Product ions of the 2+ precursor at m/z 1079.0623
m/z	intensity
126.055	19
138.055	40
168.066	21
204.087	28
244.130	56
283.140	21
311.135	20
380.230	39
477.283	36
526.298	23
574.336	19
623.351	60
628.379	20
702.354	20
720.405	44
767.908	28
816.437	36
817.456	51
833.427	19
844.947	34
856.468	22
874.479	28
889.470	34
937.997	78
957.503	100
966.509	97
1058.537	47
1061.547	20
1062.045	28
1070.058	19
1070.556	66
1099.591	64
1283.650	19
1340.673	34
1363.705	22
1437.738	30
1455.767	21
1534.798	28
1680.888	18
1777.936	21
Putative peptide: PQGPPPQGGNKPQGPPPPGKPQ
Assignment confidence: 99%
PTMs: none
Molecular formula: C96H149N29O28
Calculated monoisotopic mass: 2156.1127 Da
Error: -1.2 ppm
Bond coverage: 12 of 21
Residues the ladder does not order: P1-Q2, P6-Q7, G8-K11, P12-Q13, P18-K20, P21-Q22
Interpreted peaks:
126.055	19	unknown
138.055	40	unknown
168.066	21	unknown
204.087	28	unknown
244.130	56	y2
283.140	21	b3
311.135	20	unknown
380.230	39	internal-PPGK
477.283	36	internal-PPPGK
526.298	23	y5
574.336	19	internal-PPPPGK
623.351	60	y6
628.379	20	unknown
702.354	20	b7
720.405	44	y7
767.908	28	unknown
816.437	36	unknown
817.456	51	y8
833.427	19	unknown
844.947	34	unknown
856.468	22	unknown
874.479	28	y9
889.470	34	y18^2
937.997	78	y19^2
957.503	100	b20^2
966.509	97	y20^2
1058.537	47	b11
1061.547	20	unknown
1062.045	28	unknown
1070.058	19	precursor-H2O^2
1070.556	66	precursor-NH3^2
1099.591	64	y11
1283.650	19	b13
1340.673	34	b14
1363.705	22	unknown
1437.738	30	unknown
1455.767	21	y15
1534.798	28	unknown
1680.888	18	y17
1777.936	21	y18

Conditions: Sample: Homo sapiens. The sample: material: stimulated saliva; extract: LysC and trypsin digest; method: nano-LC C18 reversed phase, Q Exactive HF, top12 DDA HCD. Tandem mass spectra were obtained by HCD.